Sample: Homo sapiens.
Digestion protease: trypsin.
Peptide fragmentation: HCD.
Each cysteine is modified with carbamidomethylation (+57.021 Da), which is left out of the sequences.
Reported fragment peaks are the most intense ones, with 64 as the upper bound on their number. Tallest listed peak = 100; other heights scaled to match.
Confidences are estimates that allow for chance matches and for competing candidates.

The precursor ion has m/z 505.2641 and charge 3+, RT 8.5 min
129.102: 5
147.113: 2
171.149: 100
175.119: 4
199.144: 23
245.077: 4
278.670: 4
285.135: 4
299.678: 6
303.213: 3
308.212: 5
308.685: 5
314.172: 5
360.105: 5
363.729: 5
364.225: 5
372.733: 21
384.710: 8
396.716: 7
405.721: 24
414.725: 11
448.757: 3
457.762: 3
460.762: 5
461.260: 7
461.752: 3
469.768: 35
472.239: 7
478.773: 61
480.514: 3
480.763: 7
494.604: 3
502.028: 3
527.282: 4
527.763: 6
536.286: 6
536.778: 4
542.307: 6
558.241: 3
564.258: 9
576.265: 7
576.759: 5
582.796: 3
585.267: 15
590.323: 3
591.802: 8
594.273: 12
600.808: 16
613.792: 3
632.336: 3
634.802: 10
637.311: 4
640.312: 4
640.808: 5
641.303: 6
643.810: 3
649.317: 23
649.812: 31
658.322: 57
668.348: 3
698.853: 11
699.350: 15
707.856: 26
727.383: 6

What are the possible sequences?
VVDEDPDERRRK
Match probability: 99%

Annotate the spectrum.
{"129.102": "y1-H2O", "147.113": "y1", "171.149": "a2", "199.144": "b2", "245.077": "DE internal", "303.213": "y2", "308.212": "y4^2", "314.172": "b3", "360.105": "DED internal", "363.729": "y5-H2O^2", "372.733": "y5^2", "469.768": "y7-H2O^2", "472.239": "y11^3", "478.773": "y7^2", "527.282": "y8-H2O^2", "536.286": "y8^2", "558.241": "b5", "591.802": "y9-H2O^2", "600.808": "y9^2", "649.317": "y10-H2O^2", "649.812": "y10-NH3^2", "658.322": "y10^2", "698.853": "y11-H2O^2", "699.350": "y11-H2O^2 M+1", "707.856": "y11^2"}